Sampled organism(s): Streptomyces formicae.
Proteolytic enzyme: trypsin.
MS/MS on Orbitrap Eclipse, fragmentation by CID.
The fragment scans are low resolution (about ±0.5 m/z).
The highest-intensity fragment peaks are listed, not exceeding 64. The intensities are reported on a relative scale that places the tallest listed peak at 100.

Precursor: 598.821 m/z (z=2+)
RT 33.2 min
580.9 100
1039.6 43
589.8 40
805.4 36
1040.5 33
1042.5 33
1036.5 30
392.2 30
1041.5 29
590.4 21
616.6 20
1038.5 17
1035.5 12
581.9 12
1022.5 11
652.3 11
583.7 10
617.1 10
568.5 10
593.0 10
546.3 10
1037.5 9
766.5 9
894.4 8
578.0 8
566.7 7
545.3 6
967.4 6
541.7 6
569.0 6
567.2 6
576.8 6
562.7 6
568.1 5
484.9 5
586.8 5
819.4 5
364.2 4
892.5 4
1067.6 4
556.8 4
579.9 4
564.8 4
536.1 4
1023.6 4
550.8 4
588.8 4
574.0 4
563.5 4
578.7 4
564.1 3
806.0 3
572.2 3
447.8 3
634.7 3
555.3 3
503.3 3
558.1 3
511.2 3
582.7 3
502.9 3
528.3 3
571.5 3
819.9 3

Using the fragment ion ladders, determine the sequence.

For precursor m/z 598.821 and charge 2+: neutral mass 1195.627 Da.

b series, N-terminal end first, starting from the mass of a proton (1.007):
b1 392.2: +391.2 = S with the terminal +304.21
b3 652.3: +260.1 = a mass that would fit E + M, or F + L/I, or L/I + M(+15.99), or P + Y
b4 766.5: +114.2 = N
b5 894.4: +127.9 = Q
b6 1022.5: +128.1 = Q
Last b ion to whole peptide (MH+, less water): 156.1 = R

Partial sequence: (+304.21)-S(260.1 Da)NQQR.

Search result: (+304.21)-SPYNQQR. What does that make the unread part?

260.1 = PY (calculated 260.116)
The whole peptide comes to 1195.627 Da, against 1195.627 measured.

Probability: 90%
Fragment assignments: y4 (545.3), y6 (805.4), b1 (392.2), b3 (652.3), b4 (766.5), b5 (894.4), b6 (1022.5), y4-NH3 (528.3), a1 (364.2), p-H2O++ (589.8), b6 iso1 (1023.6)